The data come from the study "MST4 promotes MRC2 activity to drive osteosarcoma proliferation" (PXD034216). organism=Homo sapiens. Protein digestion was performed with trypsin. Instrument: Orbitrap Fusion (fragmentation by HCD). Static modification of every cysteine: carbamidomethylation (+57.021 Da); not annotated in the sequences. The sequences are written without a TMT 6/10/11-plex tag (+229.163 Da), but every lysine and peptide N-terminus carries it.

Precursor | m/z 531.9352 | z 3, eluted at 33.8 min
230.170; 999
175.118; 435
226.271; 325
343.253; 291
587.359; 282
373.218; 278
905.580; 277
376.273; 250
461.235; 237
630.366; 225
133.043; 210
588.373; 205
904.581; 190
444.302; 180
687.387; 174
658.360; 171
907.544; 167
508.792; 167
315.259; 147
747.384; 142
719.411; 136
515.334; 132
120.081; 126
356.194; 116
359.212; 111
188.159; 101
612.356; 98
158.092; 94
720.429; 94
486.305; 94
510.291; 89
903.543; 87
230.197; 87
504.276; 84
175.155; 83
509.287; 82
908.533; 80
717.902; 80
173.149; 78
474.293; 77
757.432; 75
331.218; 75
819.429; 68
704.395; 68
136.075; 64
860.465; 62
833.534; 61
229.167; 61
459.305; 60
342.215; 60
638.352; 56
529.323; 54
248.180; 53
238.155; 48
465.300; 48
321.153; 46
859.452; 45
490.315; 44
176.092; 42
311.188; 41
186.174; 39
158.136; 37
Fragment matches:
y1: 175.118
y3: 373.218
y4: 486.305
y5: 587.359
y6: 747.384
b1: 343.253
b2: 444.302
b3: 515.334
b4: 630.366
b5: 687.387
y1-NH3: 158.092
y3-NH3: 356.194
b4-H2O: 612.356
a1: 315.259
Imm-C(cam): 133.043
intact tag: 230.170
Best match: LTADGCCTLPTR (confidence 0.99)
Mods: only the fixed ones
Elemental formula: C62[13C]4H113N18[15N]O22S2
Calculated mass: 1592.7854 Da
Error: -1.0 ppm
Share of listed intensity explained: 46%
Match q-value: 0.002
Source protein: Cysteine-rich motor neuron 1 protein (CRIM1, Q9NZV1)
Protein positions: 279-290
Organism: Homo sapiens
Measured neutral mass: 1592.784 Da
Residues whose order the peaks leave open: P10-T11